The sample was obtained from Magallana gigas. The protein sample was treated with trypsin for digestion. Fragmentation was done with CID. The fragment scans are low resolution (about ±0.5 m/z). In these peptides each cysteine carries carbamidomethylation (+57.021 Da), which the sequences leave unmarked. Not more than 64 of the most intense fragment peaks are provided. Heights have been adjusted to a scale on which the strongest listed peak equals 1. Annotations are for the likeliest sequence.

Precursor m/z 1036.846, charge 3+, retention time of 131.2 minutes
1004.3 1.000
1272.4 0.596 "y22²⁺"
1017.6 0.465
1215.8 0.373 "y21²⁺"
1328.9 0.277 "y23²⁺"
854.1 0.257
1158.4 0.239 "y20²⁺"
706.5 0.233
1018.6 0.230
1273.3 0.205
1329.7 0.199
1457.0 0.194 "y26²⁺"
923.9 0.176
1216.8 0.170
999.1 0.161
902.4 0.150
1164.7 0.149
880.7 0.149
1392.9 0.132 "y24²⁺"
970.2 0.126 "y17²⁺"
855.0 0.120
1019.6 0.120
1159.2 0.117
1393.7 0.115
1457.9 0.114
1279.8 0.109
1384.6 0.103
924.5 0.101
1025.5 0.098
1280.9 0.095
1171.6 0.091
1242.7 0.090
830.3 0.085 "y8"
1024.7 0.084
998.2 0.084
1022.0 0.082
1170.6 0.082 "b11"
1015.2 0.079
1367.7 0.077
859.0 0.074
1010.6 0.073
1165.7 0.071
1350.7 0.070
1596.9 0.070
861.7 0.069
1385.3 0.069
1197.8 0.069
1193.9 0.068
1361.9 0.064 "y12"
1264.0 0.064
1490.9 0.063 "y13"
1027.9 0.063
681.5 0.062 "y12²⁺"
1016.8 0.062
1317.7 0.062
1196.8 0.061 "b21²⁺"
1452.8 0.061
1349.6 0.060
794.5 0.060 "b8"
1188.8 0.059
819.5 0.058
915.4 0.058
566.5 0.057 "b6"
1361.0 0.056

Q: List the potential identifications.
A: VPGAQIIDCTDFTSLECQDKIIELSAGK, 99%

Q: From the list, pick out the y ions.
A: y8, y12, y13, y17, y20, y21, y22, y23, y24 and y26.